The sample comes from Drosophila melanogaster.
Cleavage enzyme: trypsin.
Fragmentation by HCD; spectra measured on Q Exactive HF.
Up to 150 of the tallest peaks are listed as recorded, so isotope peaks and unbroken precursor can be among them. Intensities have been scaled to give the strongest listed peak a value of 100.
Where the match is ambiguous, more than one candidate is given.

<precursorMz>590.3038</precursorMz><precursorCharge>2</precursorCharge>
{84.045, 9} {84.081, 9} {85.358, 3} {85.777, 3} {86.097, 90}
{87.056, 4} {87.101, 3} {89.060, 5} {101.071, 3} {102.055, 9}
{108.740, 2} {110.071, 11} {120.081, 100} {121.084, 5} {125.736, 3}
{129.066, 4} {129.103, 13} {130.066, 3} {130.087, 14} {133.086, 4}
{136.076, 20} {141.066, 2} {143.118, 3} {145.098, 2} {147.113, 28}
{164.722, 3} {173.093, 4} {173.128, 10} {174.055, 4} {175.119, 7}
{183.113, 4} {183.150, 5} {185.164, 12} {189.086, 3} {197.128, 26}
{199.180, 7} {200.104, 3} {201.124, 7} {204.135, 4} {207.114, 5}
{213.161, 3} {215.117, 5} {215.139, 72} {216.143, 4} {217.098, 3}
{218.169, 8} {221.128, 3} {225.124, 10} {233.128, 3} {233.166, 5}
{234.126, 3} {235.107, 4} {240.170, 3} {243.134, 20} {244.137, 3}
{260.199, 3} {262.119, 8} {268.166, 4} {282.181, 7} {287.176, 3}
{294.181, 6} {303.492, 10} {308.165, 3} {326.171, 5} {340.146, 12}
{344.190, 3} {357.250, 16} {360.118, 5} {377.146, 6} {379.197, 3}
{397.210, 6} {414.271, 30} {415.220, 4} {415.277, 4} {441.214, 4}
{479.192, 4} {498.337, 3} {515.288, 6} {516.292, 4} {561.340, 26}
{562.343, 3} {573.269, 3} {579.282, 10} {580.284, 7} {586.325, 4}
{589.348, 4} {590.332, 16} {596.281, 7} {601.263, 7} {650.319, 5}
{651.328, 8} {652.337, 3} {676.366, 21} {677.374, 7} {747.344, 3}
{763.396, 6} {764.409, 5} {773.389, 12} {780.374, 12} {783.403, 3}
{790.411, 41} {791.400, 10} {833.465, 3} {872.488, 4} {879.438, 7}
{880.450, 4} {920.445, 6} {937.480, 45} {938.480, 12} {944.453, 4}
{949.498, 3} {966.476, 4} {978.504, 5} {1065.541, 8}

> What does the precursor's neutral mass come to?
By the relation M = (m/z − 1.00728) × 2, M is 1178.593 Da.

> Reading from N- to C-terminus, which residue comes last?
Lysine, written K.

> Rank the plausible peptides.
{"ELFNDFGPIK": 0.99}

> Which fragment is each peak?
120.081 = F immonium; 86.097 = L/I immonium; 215.139 = a2; 937.480 = y8; 790.411 = y7; 414.271 = y4; 147.113 = y1; 561.340 = y5; 676.366 = y6; 243.134 = b2; 357.250 = y3; 130.087 = y1-NH3; 129.103 = y1-H2O; 773.389 = y7-NH3; 938.480 = y8 13C; 225.124 = b2-H2O; 84.045 = E-H2O immonium; 102.055 = a1; 84.081 = K-NH3 immonium; 262.119 = internal FN; 601.263 = b5-H2O; 677.374 = y6 13C; 920.445 = y8-NH3; 377.146 = internal FND; 121.084 = F immonium 13C; 216.143 = a2 13C; 87.056 = N immonium; 415.277 = y4 13C; 268.166 = internal GPI; 562.343 = y5 13C; 87.101 = L/I immonium 13C; 260.199 = y2; 244.137 = b2 13C; 234.126 = internal FN-CO

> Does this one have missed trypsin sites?
No, none.